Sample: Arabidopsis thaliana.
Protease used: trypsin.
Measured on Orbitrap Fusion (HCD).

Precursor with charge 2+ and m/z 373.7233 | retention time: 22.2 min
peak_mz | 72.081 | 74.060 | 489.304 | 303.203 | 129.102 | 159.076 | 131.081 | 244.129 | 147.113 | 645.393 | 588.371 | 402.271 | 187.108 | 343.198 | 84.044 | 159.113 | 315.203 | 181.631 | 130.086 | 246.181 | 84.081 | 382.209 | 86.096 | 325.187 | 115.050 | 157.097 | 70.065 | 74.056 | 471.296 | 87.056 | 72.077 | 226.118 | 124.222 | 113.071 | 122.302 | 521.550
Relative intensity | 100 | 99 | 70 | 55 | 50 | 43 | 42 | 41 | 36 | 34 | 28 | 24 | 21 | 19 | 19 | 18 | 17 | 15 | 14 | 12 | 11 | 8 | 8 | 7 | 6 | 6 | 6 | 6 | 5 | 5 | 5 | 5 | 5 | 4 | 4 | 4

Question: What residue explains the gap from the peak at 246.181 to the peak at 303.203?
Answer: The gap comes to 57.022. The residue that fits is glycine (G), residue mass 57.021.

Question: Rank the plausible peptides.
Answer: TGVSVGVK [almost certain]

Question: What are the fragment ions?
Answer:
72.081  imm(V)
74.060  a1
489.304  y5
303.203  y3
129.102  y1-H2O
159.076  b2
131.081  a2
244.129  GVS internal
147.113  y1
645.393  y7
588.371  y6
402.271  y4
187.108  VS internal
343.198  GVSV internal
159.113  VS-CO internal
130.086  y1-NH3
246.181  y2
84.081  imm(K-NH3)
157.097  GV internal
471.296  y5-H2O
226.118  GVS-H2O internal

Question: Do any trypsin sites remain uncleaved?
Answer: Zero missed sites.

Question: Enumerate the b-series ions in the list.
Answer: b2.

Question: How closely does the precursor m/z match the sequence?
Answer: -1.8 ppm, based on a calculated m/z of 373.7240.

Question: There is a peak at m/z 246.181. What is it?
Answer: The ion y2 gives the peak at m/z 246.181; it corresponds to the last 2 residues (VK), charge 1+.